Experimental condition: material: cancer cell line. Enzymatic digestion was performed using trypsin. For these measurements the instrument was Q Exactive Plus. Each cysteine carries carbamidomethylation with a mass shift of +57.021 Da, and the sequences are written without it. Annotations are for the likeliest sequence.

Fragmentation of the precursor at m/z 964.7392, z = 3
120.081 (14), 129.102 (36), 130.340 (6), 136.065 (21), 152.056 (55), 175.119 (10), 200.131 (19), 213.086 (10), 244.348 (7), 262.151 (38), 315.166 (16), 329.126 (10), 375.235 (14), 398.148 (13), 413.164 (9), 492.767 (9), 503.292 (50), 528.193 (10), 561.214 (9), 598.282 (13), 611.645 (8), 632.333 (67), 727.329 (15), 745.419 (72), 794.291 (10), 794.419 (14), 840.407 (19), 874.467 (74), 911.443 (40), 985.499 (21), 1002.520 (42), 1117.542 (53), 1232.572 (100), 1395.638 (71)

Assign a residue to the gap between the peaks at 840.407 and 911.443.
The interval measures 71.036 and matches alanine (A), residue mass 71.037.

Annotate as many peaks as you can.
1232.572 -> y10, 874.467 -> y7, 745.419 -> y6, 1395.638 -> y11, 632.333 -> y5, 1117.542 -> y9, 503.292 -> y4, 1002.520 -> y8, 911.443 -> b9, 262.151 -> y2, 985.499 -> y8-NH3, 840.407 -> b8, 315.166 -> b3, 727.329 -> b7, 375.235 -> y3, 598.282 -> b6, 175.119 -> y1, 213.086 -> DP internal, 413.164 -> PDAE internal

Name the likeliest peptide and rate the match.
AKDPDAELACS(+79.97)MQYDDQELEQLSR (near certain)